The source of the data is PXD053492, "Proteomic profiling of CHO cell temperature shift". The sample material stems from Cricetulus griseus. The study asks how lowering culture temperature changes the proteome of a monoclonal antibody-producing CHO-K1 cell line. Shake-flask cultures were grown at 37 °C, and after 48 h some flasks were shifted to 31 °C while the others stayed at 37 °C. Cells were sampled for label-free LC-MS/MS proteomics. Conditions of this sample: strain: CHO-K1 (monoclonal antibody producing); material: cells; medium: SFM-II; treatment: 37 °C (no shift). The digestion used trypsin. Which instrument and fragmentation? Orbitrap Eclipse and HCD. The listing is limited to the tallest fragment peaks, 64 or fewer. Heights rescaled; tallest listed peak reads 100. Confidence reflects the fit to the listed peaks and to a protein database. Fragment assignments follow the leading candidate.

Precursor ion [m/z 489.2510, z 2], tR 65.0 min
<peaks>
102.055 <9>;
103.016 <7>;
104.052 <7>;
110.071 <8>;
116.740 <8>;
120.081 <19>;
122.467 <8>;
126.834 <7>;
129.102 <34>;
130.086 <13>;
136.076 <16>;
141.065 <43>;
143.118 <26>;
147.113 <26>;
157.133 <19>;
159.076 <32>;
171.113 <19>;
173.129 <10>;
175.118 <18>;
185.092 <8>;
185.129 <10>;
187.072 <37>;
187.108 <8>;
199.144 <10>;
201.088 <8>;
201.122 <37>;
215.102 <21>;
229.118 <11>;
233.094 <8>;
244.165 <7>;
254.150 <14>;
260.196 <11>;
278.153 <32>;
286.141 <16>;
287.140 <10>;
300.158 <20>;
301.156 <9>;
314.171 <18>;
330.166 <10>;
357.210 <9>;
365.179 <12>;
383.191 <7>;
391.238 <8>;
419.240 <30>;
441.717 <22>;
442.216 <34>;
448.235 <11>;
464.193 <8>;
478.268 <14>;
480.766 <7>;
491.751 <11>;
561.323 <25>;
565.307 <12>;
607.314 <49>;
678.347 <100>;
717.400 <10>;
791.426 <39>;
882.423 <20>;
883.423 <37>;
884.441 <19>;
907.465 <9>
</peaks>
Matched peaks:
y1 +K 147.11
y2 +M 278.15
y3 +I 391.24
y4 +S 478.27
y5 +E 607.31
y6 +A 678.35
y7 +L 791.43
b2 +AD 187.07
b3 +L 300.16
y1-H2O 129.10
y1-NH3 130.09
a2 159.08
int. LAE 314.17
int. ESI 330.17
E immonium 102.06
M immonium 104.05
Candidate: ADLAESIMK (0.99)
Formula: C41H72N10O15S | Monoisotopic mass: 976.4899 Da | Backbone bonds with an ion: 7 of 8 | Measured neutral mass: 976.487 Da | Specificity: one end was not made by the enzyme | Order not fixed by the main ion series: A1-D2